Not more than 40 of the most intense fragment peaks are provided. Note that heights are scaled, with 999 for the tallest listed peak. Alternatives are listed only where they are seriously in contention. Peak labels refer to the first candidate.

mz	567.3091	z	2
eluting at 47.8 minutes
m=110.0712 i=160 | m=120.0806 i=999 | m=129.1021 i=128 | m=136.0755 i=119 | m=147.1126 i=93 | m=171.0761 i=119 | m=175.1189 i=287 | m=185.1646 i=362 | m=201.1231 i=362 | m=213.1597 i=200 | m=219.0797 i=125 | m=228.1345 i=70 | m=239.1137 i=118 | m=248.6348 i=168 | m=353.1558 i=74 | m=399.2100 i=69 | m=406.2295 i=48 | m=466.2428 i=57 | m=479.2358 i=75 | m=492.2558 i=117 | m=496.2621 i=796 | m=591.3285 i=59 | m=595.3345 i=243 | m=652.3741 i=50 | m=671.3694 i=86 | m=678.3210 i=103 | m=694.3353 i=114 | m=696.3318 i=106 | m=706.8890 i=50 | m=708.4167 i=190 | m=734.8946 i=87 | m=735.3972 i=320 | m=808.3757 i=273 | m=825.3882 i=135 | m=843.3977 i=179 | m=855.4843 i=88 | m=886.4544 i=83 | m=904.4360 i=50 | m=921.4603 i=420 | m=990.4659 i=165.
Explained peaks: 175.1189 -> y1+, 492.2558 -> y4+, 591.3285 -> y5+, 694.3353 -> y6+, 808.3757 -> y7+, 921.4603 -> y8+, 213.1597 -> b2+, 904.4360 -> y8-NH3+, 185.1646 -> a2+, 136.0755 -> immonium Y
Sequence: LVLNCVGPYR (0.99)
Modifications: none; Elemental formula: C51H84N14O13S; Error: -2.3 ppm; Explained intensity: 27%; Bonds covered: 6 of 9; Source protein: Saccharopine dehydrogenase-like oxidoreductase (Sccpdh, Q8R127); Taxon: Mus musculus; Observed mass: 1132.604 Da; Order taken from the database: L1-V2, G7-Y9

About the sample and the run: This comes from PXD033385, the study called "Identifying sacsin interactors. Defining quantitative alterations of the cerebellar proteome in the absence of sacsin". The study covers Homo sapiens and Mus musculus. Recorded for this sample: strain: C57BL/6; material: cerebellum; genotype: wild type; extract: whole tissue lysate (8 M urea); method: Orbitrap Exploris 480. Enzyme: trypsin. Tandem mass spectra were obtained by HCD.